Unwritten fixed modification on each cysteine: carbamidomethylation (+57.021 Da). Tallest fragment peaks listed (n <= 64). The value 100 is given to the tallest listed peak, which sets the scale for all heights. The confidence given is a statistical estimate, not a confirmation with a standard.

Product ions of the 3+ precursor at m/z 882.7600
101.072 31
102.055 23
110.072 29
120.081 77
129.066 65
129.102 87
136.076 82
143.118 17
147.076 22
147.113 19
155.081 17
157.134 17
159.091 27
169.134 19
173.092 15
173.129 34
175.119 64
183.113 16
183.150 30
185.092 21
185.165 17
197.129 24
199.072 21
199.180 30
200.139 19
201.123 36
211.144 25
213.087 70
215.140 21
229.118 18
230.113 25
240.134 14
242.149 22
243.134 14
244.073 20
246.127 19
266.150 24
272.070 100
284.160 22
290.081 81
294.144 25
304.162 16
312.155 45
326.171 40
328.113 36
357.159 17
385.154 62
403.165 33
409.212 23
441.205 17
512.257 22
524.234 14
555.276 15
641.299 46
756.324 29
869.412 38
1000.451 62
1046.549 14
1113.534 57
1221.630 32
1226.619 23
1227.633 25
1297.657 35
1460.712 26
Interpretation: ECLIDPDLTQYAIIMLDEAHER picked at isotope +1 - probable, 90%
Modified residues: only the fixed ones | From protein: ATP-dependent RNA helicase DHX8 (DHX8, Q14562) | Precursor neutral mass: 2645.258 Da (M+1 peak) | Order taken from the database: E1-C2, I4-Q10, A19-H20
Fragment ions:
101.072 31 imm Q
102.055 23 a1
110.072 29 imm H
120.081 77 unassigned
129.066 65 unassigned
129.102 87 unassigned
136.076 82 imm Y
143.118 17 unassigned
147.076 22 unassigned
147.113 19 unassigned
155.081 17 unassigned
157.134 17 unassigned
159.091 27 unassigned
169.134 19 unassigned
173.092 15 unassigned
173.129 34 unassigned
175.119 64 y1
183.113 16 unassigned
183.150 30 unassigned
185.092 21 unassigned
185.165 17 unassigned
197.129 24 unassigned
199.072 21 unassigned
199.180 30 unassigned
200.139 19 unassigned
201.123 36 unassigned
211.144 25 unassigned
213.087 70 unassigned
215.140 21 unassigned
229.118 18 unassigned
230.113 25 unassigned
240.134 14 unassigned
242.149 22 unassigned
243.134 14 unassigned
244.073 20 unassigned
246.127 19 unassigned
266.150 24 unassigned
272.070 100 b2-H2O
284.160 22 unassigned
290.081 81 b2
294.144 25 unassigned
304.162 16 y2
312.155 45 unassigned
326.171 40 IDP internal
328.113 36 DPD internal
357.159 17 unassigned
385.154 62 b3-H2O
403.165 33 b3
409.212 23 unassigned
441.205 17 unassigned
512.257 22 y4
524.234 14 unassigned
555.276 15 PDLTQ internal
641.299 46 y5
756.324 29 y6
869.412 38 y7
1000.451 62 y8
1046.549 14 unassigned
1113.534 57 y9
1221.630 32 unassigned
1226.619 23 y10
1227.633 25 unassigned
1297.657 35 y11
1460.712 26 y12

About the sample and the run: Derived from Homo sapiens. Recorded for this sample: material: primary fibroblasts; treatment: untreated control; extract: nuclear protein fraction; method: LC-MS/MS Q Exactive, data-dependent, label-free. The proteins had been digested by trypsin. Fragmentation = HCD.